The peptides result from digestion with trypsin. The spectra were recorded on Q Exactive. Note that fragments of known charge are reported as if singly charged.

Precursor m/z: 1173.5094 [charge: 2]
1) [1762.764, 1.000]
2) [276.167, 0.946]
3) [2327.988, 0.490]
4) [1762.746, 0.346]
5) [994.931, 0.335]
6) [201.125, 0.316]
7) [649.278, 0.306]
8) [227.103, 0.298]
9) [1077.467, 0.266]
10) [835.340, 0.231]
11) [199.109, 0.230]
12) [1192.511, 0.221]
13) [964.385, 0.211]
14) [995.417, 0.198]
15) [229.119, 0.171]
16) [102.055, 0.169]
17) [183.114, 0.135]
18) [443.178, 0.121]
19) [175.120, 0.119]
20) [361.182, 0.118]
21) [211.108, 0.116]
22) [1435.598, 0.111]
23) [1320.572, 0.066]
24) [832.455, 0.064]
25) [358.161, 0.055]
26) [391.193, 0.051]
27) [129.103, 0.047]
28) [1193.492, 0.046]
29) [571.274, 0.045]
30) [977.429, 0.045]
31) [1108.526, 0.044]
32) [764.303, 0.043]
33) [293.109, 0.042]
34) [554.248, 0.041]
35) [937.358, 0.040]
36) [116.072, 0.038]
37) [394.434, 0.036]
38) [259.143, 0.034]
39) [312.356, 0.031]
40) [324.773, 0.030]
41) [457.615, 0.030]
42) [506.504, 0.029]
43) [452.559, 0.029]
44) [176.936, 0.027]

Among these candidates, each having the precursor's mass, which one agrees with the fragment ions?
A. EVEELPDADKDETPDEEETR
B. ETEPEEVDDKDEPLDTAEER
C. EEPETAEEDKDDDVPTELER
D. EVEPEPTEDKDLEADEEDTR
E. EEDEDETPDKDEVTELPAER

Option D: EVEPEPTEDKDLEADEEDTR. Compare the matched b and y ions: 5 for A, 1 for B, 1 for C, 15 for D and 1 for E.

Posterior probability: 99%
Peak identities:
a1: 102.055
y1: 175.120
internal PT: 199.109
a2: 201.125
b2-H2O: 211.108
internal EP: 227.103
b2: 229.119
y2-NH3: 259.143
y2: 276.167
b3: 358.161
y3: 391.193
internal PTED: 443.178
internal PEPTE: 554.248
internal PTEDK: 571.274
y5: 649.278
y6: 764.303
y7: 835.340
y8: 964.385
y17^2+: 994.931
y9: 1077.467
y10: 1192.511
y11: 1320.572
y12: 1435.598
y15: 1762.764